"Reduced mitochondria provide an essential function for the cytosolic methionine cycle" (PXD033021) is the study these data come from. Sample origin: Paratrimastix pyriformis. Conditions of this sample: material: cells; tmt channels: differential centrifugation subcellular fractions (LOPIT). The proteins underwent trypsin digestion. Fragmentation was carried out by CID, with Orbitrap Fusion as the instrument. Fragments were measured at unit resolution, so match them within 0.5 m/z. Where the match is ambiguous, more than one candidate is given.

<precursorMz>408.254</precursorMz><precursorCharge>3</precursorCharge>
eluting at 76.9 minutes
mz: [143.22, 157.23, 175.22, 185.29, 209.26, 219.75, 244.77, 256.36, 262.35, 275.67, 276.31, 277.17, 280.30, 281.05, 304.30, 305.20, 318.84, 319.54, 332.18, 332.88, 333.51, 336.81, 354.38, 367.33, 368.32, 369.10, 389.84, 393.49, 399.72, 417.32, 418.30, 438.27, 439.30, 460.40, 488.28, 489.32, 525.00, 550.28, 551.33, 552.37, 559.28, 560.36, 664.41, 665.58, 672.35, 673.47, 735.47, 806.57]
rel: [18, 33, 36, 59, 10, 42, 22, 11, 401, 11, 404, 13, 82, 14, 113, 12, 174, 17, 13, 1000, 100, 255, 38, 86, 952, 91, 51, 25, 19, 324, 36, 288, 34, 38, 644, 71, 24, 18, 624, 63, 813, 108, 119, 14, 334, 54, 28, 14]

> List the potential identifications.
[+229.1629]-HALLAALER
Probability: 99%
Next best: none

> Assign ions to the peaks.
| m/z | ion |
|---|---|
| 175.22 | y1 |
| 304.30 | y2 |
| 417.32 | y3 |
| 488.28 | y4 |
| 244.77 | y4^2+ |
| 559.28 | y5 |
| 280.30 | y5^2+ |
| 672.35 | y6 |
| 336.81 | y6^2+ |
| 393.49 | y7^2+ |
| 367.33 | b1 |
| 438.27 | b2 |
| 219.75 | b2^2+ |
| 551.33 | b3 |
| 276.31 | b3^2+ |
| 664.41 | b4 |
| 332.88 | b4^2+ |
| 735.47 | b5 |
| 368.32 | b5^2+ |
| 460.40 | b7^2+ |
| 525.00 | b8^2+ |
| 418.30 | y3 M+1 |
| 439.30 | b2 M+1 |
| 489.32 | y4 M+1 |
| 552.37 | b3 M+1 |
| 560.36 | y5 M+1 |
| 665.58 | b4 M+1 |
| 673.47 | y6 M+1 |

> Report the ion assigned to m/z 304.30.
Identity of m/z 304.30: y2 - the last 2 residues (ER), charge 1+.